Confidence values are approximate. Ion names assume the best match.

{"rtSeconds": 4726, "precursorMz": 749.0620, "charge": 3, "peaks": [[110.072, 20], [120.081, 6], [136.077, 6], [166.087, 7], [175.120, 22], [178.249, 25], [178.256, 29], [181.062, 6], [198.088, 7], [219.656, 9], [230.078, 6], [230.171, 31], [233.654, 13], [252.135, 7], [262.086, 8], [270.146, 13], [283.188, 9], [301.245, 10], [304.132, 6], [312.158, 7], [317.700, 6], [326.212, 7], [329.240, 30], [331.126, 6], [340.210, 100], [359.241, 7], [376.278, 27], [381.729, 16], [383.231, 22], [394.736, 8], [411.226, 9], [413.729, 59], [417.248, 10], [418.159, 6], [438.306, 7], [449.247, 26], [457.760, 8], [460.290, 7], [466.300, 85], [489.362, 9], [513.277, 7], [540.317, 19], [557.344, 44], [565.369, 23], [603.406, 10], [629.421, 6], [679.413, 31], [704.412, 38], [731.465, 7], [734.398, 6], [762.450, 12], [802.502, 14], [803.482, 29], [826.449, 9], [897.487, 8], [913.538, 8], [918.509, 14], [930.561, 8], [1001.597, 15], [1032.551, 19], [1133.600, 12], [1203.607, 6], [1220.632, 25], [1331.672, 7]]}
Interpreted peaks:
175.120 → y1
359.241 → y3
460.290 → y4
557.344 → y5
704.412 → y6
803.482 → y7
918.509 → y8
1032.551 → y9
1133.600 → y10
1220.632 → y11
329.240 → b1
466.300 → b2
233.654 → b2++
565.369 → b3
283.188 → b3++
679.413 → b4
340.210 → b4++
826.449 → b5
413.729 → b5++
897.487 → b6
449.247 → b6++
513.277 → b7++
540.317 → y5-NH3
1203.607 → y11-NH3
1331.672 → y12-NH3
762.450 → b5-CH4SO
301.245 → a1
438.306 → a2
230.078 → ND internal
252.135 → PTA-H2O internal
262.086 → NM[+15.9949] internal
270.146 → PTA internal
331.126 → TND internal
383.231 → PTAI internal
418.159 → STND internal
110.072 → Imm-H
120.081 → Imm-F
230.171 → tag ion
Proposed peptides:
1) [+229.1629]-VHVNM[+15.9949]AQSTNDVFPTAIR | 99%
Share of listed intensity explained: 74%; Bond coverage: 16 of 17; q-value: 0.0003; From protein: Aspartate ammonia-lyase (Dhaf_4355, B8FVF8); Residues: 129-146; Protein's organism: Desulfitobacterium hafniense; Observed mass: 2244.164 Da

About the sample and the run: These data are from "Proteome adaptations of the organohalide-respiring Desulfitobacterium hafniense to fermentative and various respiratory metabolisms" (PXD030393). This one is from Desulfitobacterium hafniense DCB-2. Proteolysis was carried out with trypsin. How were the spectra acquired? On Orbitrap Fusion Lumos, using HCD.